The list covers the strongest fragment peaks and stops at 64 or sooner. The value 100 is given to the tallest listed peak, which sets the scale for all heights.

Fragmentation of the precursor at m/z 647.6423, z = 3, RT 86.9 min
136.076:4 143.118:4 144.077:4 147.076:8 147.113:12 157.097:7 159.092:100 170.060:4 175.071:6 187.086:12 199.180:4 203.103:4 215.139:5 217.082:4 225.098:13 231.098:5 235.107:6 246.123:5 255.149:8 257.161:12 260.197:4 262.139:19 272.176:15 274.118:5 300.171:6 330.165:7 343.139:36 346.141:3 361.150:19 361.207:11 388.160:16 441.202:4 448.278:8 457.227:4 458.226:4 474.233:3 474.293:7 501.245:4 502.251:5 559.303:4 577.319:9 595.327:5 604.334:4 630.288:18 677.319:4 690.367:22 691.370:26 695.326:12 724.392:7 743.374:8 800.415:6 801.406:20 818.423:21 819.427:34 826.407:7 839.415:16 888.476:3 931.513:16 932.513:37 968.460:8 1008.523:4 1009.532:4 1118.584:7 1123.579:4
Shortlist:
1. SHYIELTEEN[+0.9840]FESTIK [very high]
Modified residues: deamidation on N10
Elemental formula: C86H129N19O32
Theoretical neutral mass: 1939.9051 Da
Matched intensity: 19%
Bonds covered: 12 of 15
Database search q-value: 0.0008
Source protein: Thioredoxin (trxA, P66928)
Location: 2-17
What each peak is:
136.076 4 imm. Y
143.118 4 unknown
144.077 4 unknown
147.076 8 unknown
147.113 12 y1
157.097 7 unknown
159.092 100 unknown
170.060 4 unknown
175.071 6 unknown
187.086 12 unknown
199.180 4 unknown
203.103 4 unknown
215.139 5 unknown
217.082 4 unknown
225.098 13 b2
231.098 5 unknown
235.107 6 unknown
246.123 5 unknown
255.149 8 unknown
257.161 12 unknown
260.197 4 y2
262.139 19 unknown
272.176 15 unknown
274.118 5 unknown
300.171 6 unknown
330.165 7 unknown
343.139 36 unknown
346.141 3 unknown
361.150 19 unknown
361.207 11 unknown
388.160 16 b3
441.202 4 unknown
448.278 8 y4
457.227 4 unknown
458.226 4 unknown
474.233 3 unknown
474.293 7 unknown
501.245 4 b4
502.251 5 unknown
559.303 4 unknown
577.319 9 y5
595.327 5 unknown
604.334 4 unknown
630.288 18 b5
677.319 4 unknown
690.367 22 unknown
691.370 26 unknown
695.326 12 unknown
724.392 7 y6
743.374 8 b6
800.415 6 unknown
801.406 20 unknown
818.423 21 unknown
819.427 34 unknown
826.407 7 b7-H2O
839.415 16 y7
888.476 3 unknown
931.513 16 unknown
932.513 37 unknown
968.460 8 y8
1008.523 4 unknown
1009.532 4 unknown
1118.584 7 unknown
1123.579 4 unknown

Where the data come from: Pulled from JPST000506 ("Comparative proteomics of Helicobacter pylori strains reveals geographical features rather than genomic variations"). Protease: trypsin.